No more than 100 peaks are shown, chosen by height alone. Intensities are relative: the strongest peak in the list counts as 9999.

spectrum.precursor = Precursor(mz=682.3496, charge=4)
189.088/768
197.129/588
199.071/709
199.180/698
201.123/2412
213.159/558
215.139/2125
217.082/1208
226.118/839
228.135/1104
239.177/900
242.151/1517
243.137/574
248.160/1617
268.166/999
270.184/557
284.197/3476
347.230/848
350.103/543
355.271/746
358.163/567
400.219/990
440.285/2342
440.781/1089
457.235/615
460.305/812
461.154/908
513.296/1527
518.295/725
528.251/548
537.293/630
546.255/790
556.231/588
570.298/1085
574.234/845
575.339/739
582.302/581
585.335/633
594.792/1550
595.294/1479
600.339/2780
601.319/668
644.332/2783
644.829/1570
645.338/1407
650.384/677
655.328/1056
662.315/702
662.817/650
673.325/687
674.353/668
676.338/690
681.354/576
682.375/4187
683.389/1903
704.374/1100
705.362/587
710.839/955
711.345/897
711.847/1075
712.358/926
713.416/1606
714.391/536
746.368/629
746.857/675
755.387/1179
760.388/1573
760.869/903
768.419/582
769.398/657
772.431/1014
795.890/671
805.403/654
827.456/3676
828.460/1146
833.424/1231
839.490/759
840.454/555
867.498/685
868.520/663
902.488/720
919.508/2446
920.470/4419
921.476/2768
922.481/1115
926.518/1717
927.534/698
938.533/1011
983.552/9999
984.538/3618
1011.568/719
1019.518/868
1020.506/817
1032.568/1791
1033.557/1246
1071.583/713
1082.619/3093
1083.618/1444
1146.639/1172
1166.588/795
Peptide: VPGLLHHLASM[Oxidation]DYSAVVSEEDLVTK (0.90)
Mods: oxidation on M11; Calculated monoisotopic mass: 2725.3633 Da; Precursor mass error: +2.2 ppm; Backbone bonds with an ion: 11 of 24; Measured neutral mass: 2725.369 Da; Order taken from the database: V1-P2, G3-S10, M11-D12, Y13-V16, T24-K25
Peak assignments: {"920.470": "y8", "644.332": "b12²⁺", "921.476": "y8 iso1", "248.160": "y2", "644.829": "b12²⁺ iso1", "513.296": "b10²⁺", "833.424": "y7", "922.481": "y8 iso2", "704.374": "y6", "711.847": "y13-NH3²⁺", "1019.518": "y9", "347.230": "y3", "460.305": "y4", "575.339": "y5", "795.890": "b15-H2O²⁺", "197.129": "b2"}

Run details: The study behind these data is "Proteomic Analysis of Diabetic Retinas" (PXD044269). Origin (species): Mus musculus. Experimental condition: strain: C57BL/6J; material: retina; extract: global proteome (no glycan enrichment). Cleaved with trypsin. Instrument and fragmentation method: LTQ Orbitrap Velos, HCD.